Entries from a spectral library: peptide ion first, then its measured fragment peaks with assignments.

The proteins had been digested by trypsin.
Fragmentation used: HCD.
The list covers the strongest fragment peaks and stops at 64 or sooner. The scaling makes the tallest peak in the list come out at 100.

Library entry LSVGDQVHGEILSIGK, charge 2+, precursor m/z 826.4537
mass 147.1122 | ab 21 | label y1
mass 173.1286 | ab 7 | label a2
mass 175.1191 | ab 6
mass 180.1019 | ab 43
mass 186.1236 | ab 18 | label y2-H2O
mass 187.1076 | ab 5 | label y2-NH3
mass 197.1280 | ab 5
mass 201.1230 | ab 20 | label b2
mass 204.1341 | ab 72 | label y2
mass 261.1255 | ab 26
mass 277.0853 | ab 7
mass 282.1819 | ab 5 | label b3-H2O
mass 317.2178 | ab 27 | label y3
mass 326.1715 | ab 4
mass 354.2138 | ab 6
mass 390.1694 | ab 19
mass 404.2503 | ab 33 | label y4
mass 461.2056 | ab 5
mass 472.2387 | ab 6 | label b5
mass 477.2782 | ab 5 | label y9++
mass 517.3348 | ab 20 | label y5
mass 539.3292 | ab 100
mass 550.2990 | ab 6
mass 568.2863 | ab 5 | label b11++
mass 581.8327 | ab 6 | label y11-H2O++
mass 630.4213 | ab 14 | label y6
mass 637.3318 | ab 4
mass 652.4158 | ab 23
mass 659.3340 | ab 5 | label b13-H2O++
mass 676.8640 | ab 8 | label y13++
mass 677.3657 | ab 16
mass 718.3882 | ab 7
mass 723.3148 | ab 6
mass 726.3981 | ab 25 | label y14++
mass 732.4093 | ab 6
mass 769.9091 | ab 17 | label y15++
mass 795.4105 | ab 6
mass 809.4282 | ab 5
mass 815.4841 | ab 18
mass 816.4850 | ab 43 | label y8
mass 817.4730 | ab 23
mass 817.9504 | ab 6 | label precursor-NH3++
mass 836.4291 | ab 12 | label b8
mass 837.4307 | ab 17
mass 849.4550 | ab 4
mass 916.5214 | ab 31
mass 953.5388 | ab 53 | label y9
mass 1018.5069 | ab 5
mass 1022.4885 | ab 28 | label b10
mass 1031.5646 | ab 25
mass 1052.6129 | ab 20 | label y10
mass 1135.5712 | ab 25 | label b11
mass 1191.5846 | ab 36
mass 1204.6169 | ab 5
mass 1230.6497 | ab 6 | label b12-H2O
mass 1248.6635 | ab 26 | label b12
mass 1262.6283 | ab 28
mass 1300.6931 | ab 6
mass 1317.6876 | ab 16 | label b13-H2O
mass 1318.6742 | ab 8 | label b13-NH3
mass 1335.6848 | ab 15 | label b13
mass 1352.7278 | ab 20 | label y13
mass 1391.6556 | ab 41
mass 1430.7654 | ab 8 | label b14-H2O
ID confidence: confident, 99%

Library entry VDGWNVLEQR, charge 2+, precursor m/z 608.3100
mass 156.0763 | ab 3
mass 159.0915 | ab 39 | label immonium W
mass 169.0969 | ab 14
mass 175.1189 | ab 19 | label y1
mass 185.1646 | ab 2
mass 186.1232 | ab 3
mass 187.0871 | ab 3
mass 187.1073 | ab 17 | label a2
mass 189.0866 | ab 4
mass 199.0709 | ab 3
mass 200.1399 | ab 2
mass 215.1020 | ab 20 | label b2
mass 216.1129 | ab 16 | label GW-CO internal
mass 217.0814 | ab 8
mass 235.1189 | ab 3
mass 239.0956 | ab 3
mass 244.1075 | ab 15 | label GW internal
mass 253.1297 | ab 8
mass 272.1225 | ab 13 | label b3
mass 286.1506 | ab 8 | label y2-NH3
mass 299.1387 | ab 17
mass 301.1296 | ab 2 | label WN internal
mass 303.1765 | ab 38 | label y2
mass 304.1592 | ab 3
mass 312.1546 | ab 17
mass 313.1303 | ab 4
mass 327.1330 | ab 6
mass 330.1665 | ab 8
mass 341.1227 | ab 3
mass 358.1515 | ab 7 | label GWN internal
mass 359.1371 | ab 8 | label DGW internal
mass 394.1843 | ab 3
mass 398.1703 | ab 6
mass 412.1966 | ab 20
mass 414.2132 | ab 2 | label y3-H2O
mass 415.2015 | ab 3
mass 430.2101 | ab 12 | label a4
mass 432.2199 | ab 33 | label y3
mass 440.1912 | ab 3 | label b4-H2O
mass 458.2058 | ab 3 | label b4
mass 473.1813 | ab 3 | label DGWN internal
mass 490.2269 | ab 14
mass 509.2183 | ab 2
mass 526.3007 | ab 3
mass 527.2324 | ab 6
mass 528.2835 | ab 2 | label y4-NH3
mass 537.2024 | ab 2
mass 544.2574 | ab 3
mass 545.3039 | ab 79 | label y4
mass 555.2249 | ab 8 | label b5-NH3
mass 572.2475 | ab 7 | label b5
mass 599.7964 | ab 3 | label precursor-NH3++
mass 603.3094 | ab 9
mass 626.2853 | ab 3
mass 644.3718 | ab 48 | label y5
mass 674.3423 | ab 22
mass 741.3901 | ab 10 | label y6-NH3
mass 758.4128 | ab 100 | label y6
mass 789.3727 | ab 40
mass 888.4407 | ab 44
mass 944.4973 | ab 13 | label y7
mass 1001.5169 | ab 56 | label y8
mass 1005.0434 | ab 2
mass 1116.5376 | ab 35 | label y9
ID confidence: confident, 99%

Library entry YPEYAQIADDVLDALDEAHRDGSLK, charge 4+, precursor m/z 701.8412
mass 147.1127 | ab 22 | label y1
mass 187.0710 | ab 14 | label AD internal
mass 187.1078 | ab 16
mass 201.1230 | ab 11 | label SL internal
mass 227.1023 | ab 11 | label PE internal
mass 229.1181 | ab 18 | label LD internal
mass 243.1329 | ab 16
mass 271.1283 | ab 12
mass 300.1548 | ab 22 | label IAD internal
mass 302.0993 | ab 25 | label ADD internal
mass 324.1550 | ab 37
mass 342.1655 | ab 58
mass 363.1677 | ab 11 | label YAQ internal
mass 376.6658 | ab 16
mass 390.1660 | ab 23 | label b3
mass 404.2505 | ab 21 | label y4
mass 414.2738 | ab 20
mass 415.1830 | ab 11 | label IADD internal
mass 425.7435 | ab 22
mass 441.2342 | ab 56
mass 482.2831 | ab 21
mass 506.7595 | ab 14 | label y9++
mass 543.3153 | ab 13
mass 564.2736 | ab 17 | label y10++
mass 589.2657 | ab 16
mass 620.8204 | ab 19 | label y11++
mass 621.3203 | ab 20 | label y11++ M+1
mass 624.2650 | ab 24 | label b5
mass 641.2921 | ab 27
mass 656.3318 | ab 45 | label y12++
mass 675.3766 | ab 13 | label y6
mass 691.3796 | ab 21
mass 704.8495 | ab 13 | label y13-H2O++
mass 706.3470 | ab 11
mass 713.4191 | ab 63
mass 713.8491 | ab 100 | label y13++
mass 714.3412 | ab 62
mass 724.3287 | ab 12 | label a6
mass 752.3240 | ab 93 | label b6
mass 770.3907 | ab 91 | label y14++
mass 812.4387 | ab 21 | label y7
mass 819.9214 | ab 19 | label y15++
mass 820.4183 | ab 22 | label y15++ M+1
mass 850.4777 | ab 96
mass 865.4073 | ab 44 | label b7
mass 877.4442 | ab 14 | label y16++
mass 883.4756 | ab 17 | label y8
mass 926.4497 | ab 10 | label y17-NH3++
mass 934.9515 | ab 33 | label y17++
mass 935.4564 | ab 49 | label y17++ M+1
mass 963.5661 | ab 63
mass 970.4656 | ab 19 | label y18++
mass 970.9653 | ab 26 | label y18++ M+1
mass 990.5273 | ab 11
mass 1012.5159 | ab 17 | label y9
mass 1047.5431 | ab 20
mass 1062.6260 | ab 13
mass 1127.5481 | ab 32 | label y10
mass 1146.6057 | ab 12
mass 1166.5001 | ab 52 | label b10
mass 1168.5205 | ab 16
mass 1240.6423 | ab 11 | label y11
mass 1265.5713 | ab 12 | label b11
mass 1426.6851 | ab 10 | label y13
ID confidence: fairly confident, 95%

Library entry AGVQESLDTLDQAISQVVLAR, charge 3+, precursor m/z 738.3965
mass 175.1191 | ab 13 | label y1
mass 183.1126 | ab 3 | label SL-H2O internal
mass 200.1392 | ab 3 | label a3
mass 201.1231 | ab 3 | label SL internal
mass 215.1378 | ab 2 | label TL internal
mass 216.0975 | ab 10 | label SQ internal
mass 228.1343 | ab 11 | label b3
mass 229.1172 | ab 6 | label LD internal
mass 244.0923 | ab 14 | label DQ internal
mass 246.1565 | ab 9 | label y2
mass 258.1089 | ab 9 | label QE internal
mass 263.1042 | ab 2
mass 280.1288 | ab 12
mass 298.1048 | ab 3
mass 311.1725 | ab 3
mass 312.1550 | ab 3 | label ESL-H2O internal
mass 315.1296 | ab 4 | label DQA internal
mass 330.1670 | ab 3 | label ESL internal
mass 342.2104 | ab 2 | label y3-NH3
mass 356.1936 | ab 6 | label b4
mass 357.1760 | ab 2 | label VQE internal
mass 359.2395 | ab 15 | label y3
mass 423.1877 | ab 2
mass 440.2144 | ab 3
mass 441.2023 | ab 2
mass 445.1965 | ab 2 | label ESLD internal
mass 451.2175 | ab 3
mass 458.3077 | ab 29 | label y4
mass 467.2177 | ab 2
mass 485.2360 | ab 8 | label b5
mass 529.2625 | ab 2
mass 542.2551 | ab 3
mass 557.3760 | ab 30 | label y5
mass 572.2672 | ab 2 | label b6
mass 573.2561 | ab 3
mass 626.2895 | ab 2
mass 628.3141 | ab 2
mass 656.3000 | ab 2
mass 664.8196 | ab 3
mass 667.3474 | ab 2 | label b7-H2O
mass 685.3359 | ab 3
mass 685.4449 | ab 18 | label y6
mass 772.3263 | ab 2
mass 772.3651 | ab 2
mass 772.4673 | ab 100 | label y7
mass 777.3315 | ab 2
mass 787.4256 | ab 3
mass 800.3844 | ab 9 | label b8
mass 883.4208 | ab 10 | label b9-H2O
mass 885.5551 | ab 48 | label y8
mass 900.5096 | ab 3
mass 901.4375 | ab 10 | label b9
mass 902.4297 | ab 6
mass 956.5893 | ab 22 | label y9
mass 996.4876 | ab 6
mass 1014.5057 | ab 6 | label b10
mass 1084.6544 | ab 7 | label y10
mass 1129.5359 | ab 4 | label b11
mass 1130.5583 | ab 3
mass 1199.6771 | ab 8 | label y11
mass 1200.6600 | ab 3
mass 1310.6174 | ab 3 | label b13-H2O
mass 1328.6364 | ab 9 | label b13
mass 1553.6562 | ab 6
ID confidence: confident, 99%